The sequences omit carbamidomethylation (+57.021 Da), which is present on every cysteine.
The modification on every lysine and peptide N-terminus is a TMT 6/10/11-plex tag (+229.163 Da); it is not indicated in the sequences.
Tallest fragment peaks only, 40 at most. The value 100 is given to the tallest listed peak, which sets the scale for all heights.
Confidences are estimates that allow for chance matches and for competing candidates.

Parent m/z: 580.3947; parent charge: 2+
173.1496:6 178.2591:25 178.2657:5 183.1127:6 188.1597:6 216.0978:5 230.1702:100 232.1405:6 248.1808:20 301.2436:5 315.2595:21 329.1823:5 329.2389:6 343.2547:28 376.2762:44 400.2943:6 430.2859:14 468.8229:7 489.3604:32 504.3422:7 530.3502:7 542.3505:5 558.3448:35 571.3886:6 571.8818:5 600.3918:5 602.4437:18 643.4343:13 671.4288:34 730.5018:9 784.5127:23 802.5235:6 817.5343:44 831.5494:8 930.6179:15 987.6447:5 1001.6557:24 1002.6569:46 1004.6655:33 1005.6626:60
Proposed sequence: LGSLALK
Confidence: 40%
Also possible: VSLAALK (15%)
The evidence is split between these peptides.
Neutral mass: 1158.775 Da
Marked peaks for the first candidate: 376.2762 (y1) | 489.3604 (y2) | 817.5343 (y6) | 343.2547 (b1) | 600.3918 (b4) | 671.4288 (b5) | 784.5127 (b6) | 315.2595 (a1) | 643.4343 (a5) | 571.3886 (prec-H2O 2+) | 571.8818 (prec-NH3 2+) | 329.1823 (int. GSLA) | 230.1702 (tag ion)

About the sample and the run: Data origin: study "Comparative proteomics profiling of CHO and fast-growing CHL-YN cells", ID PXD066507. Taxonomy: Cricetulus griseus. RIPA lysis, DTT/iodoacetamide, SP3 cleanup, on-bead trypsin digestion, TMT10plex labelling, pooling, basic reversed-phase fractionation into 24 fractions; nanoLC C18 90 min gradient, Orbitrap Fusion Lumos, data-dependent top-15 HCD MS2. Sample conditions: tmt channels: CHO-K1-IgG cells, CHL-YN-IgG cells, lung tissue (triplicates); fraction: 23. Cleavage enzyme: trypsin. The spectra come from Orbitrap Fusion Lumos, and fragmentation was by HCD.